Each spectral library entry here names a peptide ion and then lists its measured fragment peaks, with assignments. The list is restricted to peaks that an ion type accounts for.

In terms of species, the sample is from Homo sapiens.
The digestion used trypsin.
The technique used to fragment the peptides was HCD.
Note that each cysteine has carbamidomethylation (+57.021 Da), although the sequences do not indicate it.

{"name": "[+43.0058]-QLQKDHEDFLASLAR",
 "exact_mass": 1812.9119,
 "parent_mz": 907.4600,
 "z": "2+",
 "peak_list": [[144.076, 18, "a1"], [158.093, 6, "y1-NH3"], [172.072, 75, "b1"], [175.119, 43, "y1"], [214.155, 8, "internal-LQ-CO"], [242.150, 37, "internal-LQ"], [246.156, 9, "y2"], [257.161, 7, "a2"], [268.129, 9, "b2-NH3"], [285.155, 61, "b2"], [359.240, 7, "y3"], [446.272, 23, "y4"], [517.312, 28, "y5"], [579.805, 6, "y10^2"], [630.395, 11, "y6"], [701.359, 24, "y12^2"], [756.388, 9, "y13-H2O^2"], [756.882, 33, "y13-NH3^2"], [777.464, 73, "y7"], [821.928, 26, "y14^2"], [892.489, 53, "y8"], [898.950, 46, "parent-NH3^2"], [1021.533, 53, "y9"], [1158.594, 100, "y10"], [1256.606, 9, "y11-NH3"], [1273.619, 84, "y11"], [1401.721, 47, "y12"]]}
Posterior probability: 99%

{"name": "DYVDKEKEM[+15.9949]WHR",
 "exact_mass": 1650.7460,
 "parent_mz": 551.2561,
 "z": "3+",
 "peak_list": [[136.075, 14, "immonium Y"], [175.118, 13, "y1"], [251.102, 100, "a2"], [279.096, 17, "b2"], [312.176, 4, "y2"], [512.909, 6, "y11^3"], [545.255, 5, "parent-H2O^3"], [545.582, 6, "parent-NH3^3"], [580.288, 23, "y8^2"], [629.286, 6, "y9-NH3^2"], [637.795, 41, "y9^2"], [645.291, 12, "y4"], [678.326, 6, "y10-H2O^2"], [687.331, 72, "y10^2"], [768.859, 5, "y11^2"], [774.332, 19, "y5"], [1031.464, 5, "y7"]]}
Posterior probability: 99%

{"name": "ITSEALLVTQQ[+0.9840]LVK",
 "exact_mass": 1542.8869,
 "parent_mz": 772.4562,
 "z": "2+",
 "peak_list": [[101.072, 20, "immonium Q"], [102.056, 25, "immonium E"], [129.103, 49, "y1-H2O"], [130.087, 25, "y1-NH3"], [147.113, 48, "y1"], [171.078, 12, "internal-TS-H2O"], [173.129, 21, "internal-VT-CO"], [183.114, 13, "internal-VT-H2O"], [185.129, 14, "internal-AL"], [187.145, 60, "a2"], [189.088, 19, "internal-TS"], [197.129, 34, "b2-H2O"], [201.124, 25, "internal-VT"], [215.140, 71, "b2"], [217.083, 31, "internal-SE"], [243.134, 18, "internal-Q[+0.9840]L"], [246.182, 18, "y2"], [284.162, 25, "b3-H2O"], [288.120, 50, "internal-SEA"], [300.119, 13, "internal-TSE-H2O"], [318.130, 14, "internal-TSE"], [359.158, 16, "internal-TQQ[+0.9840]"], [359.268, 16, "y3"], [389.169, 40, "internal-TSEA"], [401.206, 18, "internal-SEAL"], [474.260, 15, "a5"], [484.242, 30, "b5-H2O"], [488.309, 20, "y4"], [502.254, 41, "b5"], [597.328, 20, "b6-H2O"], [615.338, 24, "b6"], [616.369, 22, "y5"], [717.418, 79, "y6"], [816.488, 98, "y7"], [929.571, 100, "y8"], [1042.657, 52, "y9"], [1113.694, 34, "y10"], [1329.771, 39, "y12"]]}
Posterior probability: 95%

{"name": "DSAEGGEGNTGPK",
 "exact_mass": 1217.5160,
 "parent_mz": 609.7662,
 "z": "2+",
 "peak_list": [[102.056, 30, "immonium E"], [129.103, 43, "y1-H2O"], [130.087, 17, "y1-NH3"], [147.113, 25, "y1"], [175.072, 11, "a2"], [185.057, 46, "b2-H2O"], [203.067, 13, "b2"], [244.166, 10, "y2"], [256.094, 55, "b3-H2O"], [274.105, 8, "b3"], [301.189, 15, "y3"], [402.237, 13, "y4"], [573.302, 25, "y6"], [702.343, 8, "y7"], [759.366, 22, "y8"], [798.375, 8, "y9-H2O"], [816.388, 100, "y9"], [927.419, 12, "y10-H2O"], [945.431, 33, "y10"], [1016.468, 4, "y11"]]}
Posterior probability: 99%